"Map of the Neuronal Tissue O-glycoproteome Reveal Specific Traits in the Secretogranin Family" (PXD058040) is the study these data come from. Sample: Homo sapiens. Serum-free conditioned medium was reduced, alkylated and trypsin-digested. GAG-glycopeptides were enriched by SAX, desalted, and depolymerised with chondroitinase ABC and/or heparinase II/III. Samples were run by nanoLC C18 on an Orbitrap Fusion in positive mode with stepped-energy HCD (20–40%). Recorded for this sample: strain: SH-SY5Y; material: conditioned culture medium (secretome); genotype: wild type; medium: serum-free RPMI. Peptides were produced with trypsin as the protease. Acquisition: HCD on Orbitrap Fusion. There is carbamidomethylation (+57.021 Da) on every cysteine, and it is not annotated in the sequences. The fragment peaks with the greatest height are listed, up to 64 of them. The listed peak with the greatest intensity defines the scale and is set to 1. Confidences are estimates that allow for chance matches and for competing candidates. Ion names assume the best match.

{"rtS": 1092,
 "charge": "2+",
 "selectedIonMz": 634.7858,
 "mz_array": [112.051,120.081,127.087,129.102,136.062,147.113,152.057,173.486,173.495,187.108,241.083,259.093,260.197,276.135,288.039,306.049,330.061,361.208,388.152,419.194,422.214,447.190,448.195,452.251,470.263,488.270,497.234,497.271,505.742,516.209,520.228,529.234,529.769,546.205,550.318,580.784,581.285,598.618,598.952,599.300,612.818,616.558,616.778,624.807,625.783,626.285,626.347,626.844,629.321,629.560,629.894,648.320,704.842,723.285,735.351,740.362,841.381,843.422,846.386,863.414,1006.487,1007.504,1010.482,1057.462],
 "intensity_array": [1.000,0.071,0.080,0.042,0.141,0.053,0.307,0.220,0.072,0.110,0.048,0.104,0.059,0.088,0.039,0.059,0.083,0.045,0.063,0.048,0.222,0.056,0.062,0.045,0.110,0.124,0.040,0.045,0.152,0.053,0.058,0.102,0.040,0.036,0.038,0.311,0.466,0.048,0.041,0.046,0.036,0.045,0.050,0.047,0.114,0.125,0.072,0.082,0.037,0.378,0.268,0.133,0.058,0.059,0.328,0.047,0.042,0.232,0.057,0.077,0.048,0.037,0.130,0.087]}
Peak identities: 147.11 = y1 +K, 260.20 = y2 +I, 648.32 = y6, 735.35 = y7 +S, 863.41 = y8 +Q, 1010.48 = y9 +F, 505.74 = y9 2+, 259.09 = b2 +EE, 129.10 = y1-H2O, 846.39 = y8-NH3, 497.23 = y9-NH3 2+, 241.08 = b2-H2O, 388.15 = b3-H2O, 516.21 = b4-H2O, 625.78 = prec-H2O 2+, 120.08 = Imm-F, 626.29 = prec-H2O 2+ 13C
Assignment: EEFQSSDGEIK
Confidence in the match: 99%
Chemical formula: C53H81N13O23
Error: +0.2 ppm
Intensity explained: 22%
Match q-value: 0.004
From protein: DNA replication licensing factor MCM6 (MCM6, Q14566)
Residues: 35-45
Taxon: Homo sapiens
Observed mass: 1267.557 Da
Termini: one end was not made by the enzyme
Order taken from the database: S6-E9